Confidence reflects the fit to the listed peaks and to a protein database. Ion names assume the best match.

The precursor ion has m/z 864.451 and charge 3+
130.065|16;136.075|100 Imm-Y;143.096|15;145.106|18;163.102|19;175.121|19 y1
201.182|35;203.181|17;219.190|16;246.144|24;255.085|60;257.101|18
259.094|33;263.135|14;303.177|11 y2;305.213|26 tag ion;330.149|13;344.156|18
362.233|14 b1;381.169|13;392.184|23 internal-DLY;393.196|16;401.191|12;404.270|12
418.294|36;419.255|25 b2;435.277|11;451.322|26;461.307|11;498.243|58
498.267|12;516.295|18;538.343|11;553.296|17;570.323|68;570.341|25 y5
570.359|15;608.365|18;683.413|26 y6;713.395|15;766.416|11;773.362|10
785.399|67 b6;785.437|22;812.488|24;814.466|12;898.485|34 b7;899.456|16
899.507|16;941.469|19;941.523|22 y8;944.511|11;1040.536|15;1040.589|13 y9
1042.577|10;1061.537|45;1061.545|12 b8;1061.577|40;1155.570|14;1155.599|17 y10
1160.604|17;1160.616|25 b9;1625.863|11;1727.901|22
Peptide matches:
- [iTRAQ8plex]-GGPPGDLYVYLDVEEIPGIQR	confident
Modified residues: an iTRAQ 8-plex tag on the N-terminus
Molecular formula: C111[13C]7H183N28[15N]O36
Monoisotopic mass: 2590.3586 Da
Intensity explained: 32%
Backbone bonds with an ion: 13 of 20
Source protein: Chaperone protein DnaJ (Ahy_A07g037400, A0A445CIN8)
Residues: 319-339
Order not shown by the fragments: P3-D6, Y10-L11, P17-I19

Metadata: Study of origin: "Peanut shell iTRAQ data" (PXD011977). The sample originates from Arachis hypogaea. Recorded for this sample: run type: fraction series; material: shell; extract: high-pH reversed-phase peptide fraction; itraq channels: mixed treatment conditions. enzyme=trypsin. MS instrument: TripleTOF 5600.